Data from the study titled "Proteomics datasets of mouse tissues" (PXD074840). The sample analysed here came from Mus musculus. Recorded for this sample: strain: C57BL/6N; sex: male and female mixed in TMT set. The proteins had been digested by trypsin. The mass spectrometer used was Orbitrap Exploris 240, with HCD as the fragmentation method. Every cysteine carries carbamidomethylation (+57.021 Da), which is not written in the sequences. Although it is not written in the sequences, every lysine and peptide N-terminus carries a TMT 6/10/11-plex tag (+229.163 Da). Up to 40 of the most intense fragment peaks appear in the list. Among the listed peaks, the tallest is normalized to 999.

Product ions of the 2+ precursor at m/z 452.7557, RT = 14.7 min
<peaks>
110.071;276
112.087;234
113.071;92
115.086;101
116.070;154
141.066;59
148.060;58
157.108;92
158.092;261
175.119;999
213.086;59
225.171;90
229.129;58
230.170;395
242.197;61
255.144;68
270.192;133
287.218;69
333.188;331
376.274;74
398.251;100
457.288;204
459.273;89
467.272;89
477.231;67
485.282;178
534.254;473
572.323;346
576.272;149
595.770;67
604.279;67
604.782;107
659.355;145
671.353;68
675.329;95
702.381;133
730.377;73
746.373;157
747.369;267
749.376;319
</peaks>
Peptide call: VGADSAR
Match confidence: likely, 70%
Next best: GVEGSAR - unlikely, 20%
The evidence is split between these peptides.
Identified fragments under the best match: 175.119 y1, 230.170 cleaved tag, 572.323 b4, 333.188 y3, 158.092 y1-NH3, 112.087 imm R-NH3, 576.272 y6, 659.355 b5, 157.108 y1-H2O, 229.129 y2-NH3